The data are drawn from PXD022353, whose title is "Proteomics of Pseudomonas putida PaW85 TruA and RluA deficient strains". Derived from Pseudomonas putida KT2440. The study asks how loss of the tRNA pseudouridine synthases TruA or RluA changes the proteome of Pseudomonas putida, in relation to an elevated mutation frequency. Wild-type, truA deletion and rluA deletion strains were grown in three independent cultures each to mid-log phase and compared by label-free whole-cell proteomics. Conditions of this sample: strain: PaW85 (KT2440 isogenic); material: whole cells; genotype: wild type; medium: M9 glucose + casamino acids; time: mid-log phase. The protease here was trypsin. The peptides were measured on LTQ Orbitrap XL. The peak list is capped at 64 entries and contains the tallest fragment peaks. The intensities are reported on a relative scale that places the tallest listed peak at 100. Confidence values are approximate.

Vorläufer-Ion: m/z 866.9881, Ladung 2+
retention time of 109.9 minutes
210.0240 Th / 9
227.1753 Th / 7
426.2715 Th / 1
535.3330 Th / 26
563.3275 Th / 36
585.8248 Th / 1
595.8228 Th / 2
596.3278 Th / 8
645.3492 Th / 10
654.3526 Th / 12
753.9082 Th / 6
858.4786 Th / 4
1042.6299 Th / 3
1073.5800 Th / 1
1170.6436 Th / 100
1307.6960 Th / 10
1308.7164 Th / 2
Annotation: 1073.5800 y(10), 1170.6436 y(11), 585.8248 y(11)++, 1307.6960 y(12), 654.3526 y(12)++, 753.9082 y(14)++, 227.1753 b(2), 426.2715 b(4), 563.3275 b(5), 645.3492 y(12)-H2O++, 535.3330 a(5), 858.4786 p-NH3++
Candidate peptides: {"LLAQHPQAEVAVITSR": "90%"}
Backbone bonds with an ion: 4 of 15; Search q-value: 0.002; Taxon: Pseudomonas putida; Precursor neutral mass: 1731.962 Da; Residues whose order the peaks leave open: A3-Q4, Q7-R16